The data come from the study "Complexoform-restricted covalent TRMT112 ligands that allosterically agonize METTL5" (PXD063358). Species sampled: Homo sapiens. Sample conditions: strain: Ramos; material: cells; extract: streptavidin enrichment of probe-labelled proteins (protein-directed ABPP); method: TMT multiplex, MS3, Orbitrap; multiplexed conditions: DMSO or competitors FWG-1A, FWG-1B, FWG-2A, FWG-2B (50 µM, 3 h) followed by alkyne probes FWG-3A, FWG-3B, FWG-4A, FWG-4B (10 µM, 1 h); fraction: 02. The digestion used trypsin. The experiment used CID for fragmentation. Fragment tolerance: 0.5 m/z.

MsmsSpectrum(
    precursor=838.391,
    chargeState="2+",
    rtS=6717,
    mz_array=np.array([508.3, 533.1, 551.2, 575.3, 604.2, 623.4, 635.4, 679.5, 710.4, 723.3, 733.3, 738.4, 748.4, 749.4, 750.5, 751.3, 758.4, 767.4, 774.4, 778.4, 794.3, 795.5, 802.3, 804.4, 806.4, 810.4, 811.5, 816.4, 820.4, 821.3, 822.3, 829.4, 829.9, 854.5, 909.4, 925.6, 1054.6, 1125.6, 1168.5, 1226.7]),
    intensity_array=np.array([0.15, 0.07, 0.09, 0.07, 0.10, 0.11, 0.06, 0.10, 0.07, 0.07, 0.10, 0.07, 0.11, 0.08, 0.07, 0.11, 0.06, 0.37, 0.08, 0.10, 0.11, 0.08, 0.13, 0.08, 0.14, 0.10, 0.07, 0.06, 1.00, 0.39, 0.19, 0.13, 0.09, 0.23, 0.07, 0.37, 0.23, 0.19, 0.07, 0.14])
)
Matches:
1. SGSM[+15.9949]ATAEASGSDGK[+304.2071] 99%
Modified residues: oxidation on M4 and a TMTpro tag on K15
Formula: C59[13C]7H111N17[15N]2O29S
Explained intensity: 49%
Backbone bonds with an ion: 9 of 14
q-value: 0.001
From protein: Cytochrome b5 type B (CYB5B, O43169)
Residues: 2-16
Order not fixed by the main ion series: S1-A5, G14-K15
Interpreted peaks:
767.4  y5
925.6  y7
854.5  y6
1054.6  y8
1125.6  y9
508.3  y2
1226.7  y10
829.4  precursor-H2O++
751.3  b8
623.4  y3
794.3  a9
733.3  b8-H2O
604.2  b7-H2O
551.2  b6
804.4  b9-H2O
710.4  y4
1168.5  b13
909.4  b10
723.3  a8
533.1  b6-H2O